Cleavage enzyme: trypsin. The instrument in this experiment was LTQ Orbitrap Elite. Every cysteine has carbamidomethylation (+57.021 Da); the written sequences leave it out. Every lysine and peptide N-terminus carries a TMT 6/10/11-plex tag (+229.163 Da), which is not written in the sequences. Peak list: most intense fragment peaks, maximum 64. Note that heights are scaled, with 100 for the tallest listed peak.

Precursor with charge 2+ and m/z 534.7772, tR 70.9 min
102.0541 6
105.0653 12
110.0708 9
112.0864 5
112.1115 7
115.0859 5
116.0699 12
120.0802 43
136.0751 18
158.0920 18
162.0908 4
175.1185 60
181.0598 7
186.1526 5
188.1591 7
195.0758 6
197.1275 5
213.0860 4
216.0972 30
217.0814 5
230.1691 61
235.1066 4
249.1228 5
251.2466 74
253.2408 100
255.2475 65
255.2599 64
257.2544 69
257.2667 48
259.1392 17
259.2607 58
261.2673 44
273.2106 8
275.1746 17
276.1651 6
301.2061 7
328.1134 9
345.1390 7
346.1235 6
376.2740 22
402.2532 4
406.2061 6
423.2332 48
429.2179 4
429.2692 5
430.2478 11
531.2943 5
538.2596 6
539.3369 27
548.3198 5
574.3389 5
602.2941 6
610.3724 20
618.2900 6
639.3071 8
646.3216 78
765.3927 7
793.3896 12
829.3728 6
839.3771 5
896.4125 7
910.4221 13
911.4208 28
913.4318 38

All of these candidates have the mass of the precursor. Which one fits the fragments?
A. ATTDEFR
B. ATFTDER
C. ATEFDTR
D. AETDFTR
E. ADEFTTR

D. Matches among the b and y ions: 3 for A, 4 for B, 7 for C, 10 for D and 4 for E.

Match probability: 0.99
Fragment ions:
mz,ion
102.0541,immonium E
112.0864,immonium R-NH3
120.0802,immonium F
158.0920,y1-NH3
175.1185,y1
230.1691,tag ion
259.1392,y2-NH3
273.2106,a1
276.1651,y2
301.2061,b1
328.1134,internal ETD-H2O
346.1235,internal ETD
402.2532,a2
406.2061,y3-NH3
423.2332,y3
430.2478,b2
531.2943,b3
538.2596,y4
639.3071,y5
646.3216,b4
765.3927,a5
793.3896,b5